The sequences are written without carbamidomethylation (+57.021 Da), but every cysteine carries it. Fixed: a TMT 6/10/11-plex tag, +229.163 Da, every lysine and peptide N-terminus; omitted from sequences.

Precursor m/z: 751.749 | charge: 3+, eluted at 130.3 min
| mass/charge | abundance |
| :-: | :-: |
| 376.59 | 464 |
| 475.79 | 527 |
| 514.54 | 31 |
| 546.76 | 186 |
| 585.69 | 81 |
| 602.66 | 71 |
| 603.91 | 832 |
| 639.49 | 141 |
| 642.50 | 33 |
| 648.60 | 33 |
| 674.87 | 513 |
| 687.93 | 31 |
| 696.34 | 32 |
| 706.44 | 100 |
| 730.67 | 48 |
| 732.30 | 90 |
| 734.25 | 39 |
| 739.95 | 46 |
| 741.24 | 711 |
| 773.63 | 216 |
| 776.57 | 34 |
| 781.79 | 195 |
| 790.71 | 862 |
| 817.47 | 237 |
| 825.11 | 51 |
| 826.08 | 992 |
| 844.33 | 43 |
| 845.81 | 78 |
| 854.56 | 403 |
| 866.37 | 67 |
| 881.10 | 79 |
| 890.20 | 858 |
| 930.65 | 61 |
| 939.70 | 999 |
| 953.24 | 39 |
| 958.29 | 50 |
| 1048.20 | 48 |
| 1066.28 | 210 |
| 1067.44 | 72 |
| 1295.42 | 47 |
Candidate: EFTVCSIGTANAVAGAVK (almost certain, 99%)
Explained intensity: 79%
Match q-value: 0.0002
Order not fixed by the main ion series: E1-V4, C5-A10, N11-A12
Fragment assignments: {"376.59": "y1", "475.79": "y2", "546.76": "y3", "674.87": "y5", "773.63": "y6", "706.44": "b4", "648.60": "b10²⁺", "741.24": "b12²⁺", "790.71": "b13²⁺", "826.08": "b14²⁺", "854.56": "b15²⁺", "890.20": "b16²⁺", "939.70": "b17²⁺", "639.49": "b10-H2O²⁺", "732.30": "b12-H2O²⁺", "781.79": "b13-H2O²⁺", "845.81": "b15-H2O²⁺", "881.10": "b16-H2O²⁺", "930.65": "b17-H2O²⁺", "585.69": "y11-H2O²⁺ or y4-H2O"}

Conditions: This sample is of Homo sapiens origin. Experimental condition: run type: fraction series; material: hiPSC-derived pancreatic endocrine cells and adult pancreatic islets (mixed in TMT pool); extract: basic pH reversed-phase peptide fraction. Proteins were proteolysed with trypsin. The mass spectrometer used was Orbitrap Fusion, with CID as the fragmentation method. The fragment scans are low resolution (about ±0.5 m/z).